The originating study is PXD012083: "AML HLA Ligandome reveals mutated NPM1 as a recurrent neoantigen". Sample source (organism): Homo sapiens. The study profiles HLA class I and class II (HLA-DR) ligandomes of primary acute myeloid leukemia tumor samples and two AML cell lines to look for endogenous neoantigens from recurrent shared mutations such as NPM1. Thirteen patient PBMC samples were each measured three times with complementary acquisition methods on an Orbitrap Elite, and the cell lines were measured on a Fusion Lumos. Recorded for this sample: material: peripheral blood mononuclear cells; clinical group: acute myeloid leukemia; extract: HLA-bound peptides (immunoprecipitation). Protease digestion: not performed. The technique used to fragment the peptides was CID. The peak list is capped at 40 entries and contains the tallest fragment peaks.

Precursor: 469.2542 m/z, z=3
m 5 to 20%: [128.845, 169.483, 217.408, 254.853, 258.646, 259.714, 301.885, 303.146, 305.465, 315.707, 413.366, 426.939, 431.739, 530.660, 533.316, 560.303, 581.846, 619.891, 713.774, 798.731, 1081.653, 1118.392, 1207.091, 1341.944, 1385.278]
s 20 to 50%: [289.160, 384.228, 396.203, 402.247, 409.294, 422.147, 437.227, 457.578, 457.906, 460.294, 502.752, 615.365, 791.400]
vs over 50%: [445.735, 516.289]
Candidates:
#1 KYLQEEVNINR (confident, 98%)
Mods: none; Molecular formula: C61H100N18O20; Calculated monoisotopic mass: 1404.7361 Da; Precursor error: +3.3 ppm; Bonds covered: 5 of 10; Protein: Septin-9 (SEPTIN9, Q9UHD8); Position in protein: 389-399; Precursor neutral mass: 1404.741 Da
What each peak is: 258.646: y4++; 289.160: y2; 396.203: b6++; 402.247: y3; 437.227: y7++; 445.735: b7++; 502.752: b8++; 516.289: y4; 533.316: b4; 615.365: y5; 791.400: b6